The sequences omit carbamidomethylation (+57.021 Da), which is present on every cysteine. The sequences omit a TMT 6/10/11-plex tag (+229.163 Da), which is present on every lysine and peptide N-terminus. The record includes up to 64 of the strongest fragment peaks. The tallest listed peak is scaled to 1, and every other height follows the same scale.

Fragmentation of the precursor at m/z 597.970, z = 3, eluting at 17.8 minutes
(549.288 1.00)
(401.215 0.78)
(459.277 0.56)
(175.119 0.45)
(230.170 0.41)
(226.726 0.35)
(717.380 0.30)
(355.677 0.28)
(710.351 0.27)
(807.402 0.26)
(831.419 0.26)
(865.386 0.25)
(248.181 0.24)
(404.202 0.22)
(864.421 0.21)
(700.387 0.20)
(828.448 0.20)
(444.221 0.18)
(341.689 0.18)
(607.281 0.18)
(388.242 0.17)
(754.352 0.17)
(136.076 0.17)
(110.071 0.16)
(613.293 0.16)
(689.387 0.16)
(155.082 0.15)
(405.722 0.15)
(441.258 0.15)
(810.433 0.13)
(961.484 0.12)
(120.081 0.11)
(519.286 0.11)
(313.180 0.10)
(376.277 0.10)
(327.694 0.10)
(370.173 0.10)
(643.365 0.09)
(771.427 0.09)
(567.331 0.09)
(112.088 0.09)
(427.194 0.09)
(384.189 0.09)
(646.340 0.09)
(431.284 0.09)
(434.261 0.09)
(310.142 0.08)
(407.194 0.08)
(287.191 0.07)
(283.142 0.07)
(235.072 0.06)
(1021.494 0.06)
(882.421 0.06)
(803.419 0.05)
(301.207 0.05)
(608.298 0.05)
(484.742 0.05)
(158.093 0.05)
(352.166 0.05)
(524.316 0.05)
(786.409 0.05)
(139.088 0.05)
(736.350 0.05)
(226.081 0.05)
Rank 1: GFDPANPGPPPDPER
Reliability: secure
Formula: C77[13C]4H119N20[15N]O25 | Theoretical neutral mass: 1790.8791 Da | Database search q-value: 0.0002 | Measured neutral mass: 1790.888 Da | Residues the ladder does not order: P11-D12, P13-E14
Marked peaks:
m/z 112.088: R-NH3 immonium
m/z 120.081: F immonium
m/z 155.082: int. PG
m/z 158.093: y(1)-NH3+
m/z 175.119: y(1)+
m/z 230.170: tag ion
m/z 283.142: int. PAN
m/z 287.191: b(1)+
m/z 310.142: int. PPD
m/z 355.677: y(6)++
m/z 384.189: y(3)-NH3+
m/z 401.215: y(3)+
m/z 404.202: y(7)++
m/z 407.194: int. PPPD
m/z 434.261: b(2)+
m/z 549.288: b(3)+
m/z 613.293: y(5)+
m/z 646.340: b(4)+
m/z 689.387: a(5)+
m/z 710.351: y(6)+
m/z 717.380: b(5)+
m/z 803.419: a(6)+
m/z 807.402: y(7)+
m/z 831.419: b(6)+
m/z 864.421: y(8)+
m/z 961.484: y(9)+

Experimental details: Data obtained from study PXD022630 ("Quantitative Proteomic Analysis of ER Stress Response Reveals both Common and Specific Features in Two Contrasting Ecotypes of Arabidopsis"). Sample organism: Arabidopsis thaliana. Experimental condition: material: whole seedlings. Digestion enzyme: trypsin. Run on Q Exactive, fragmented with HCD.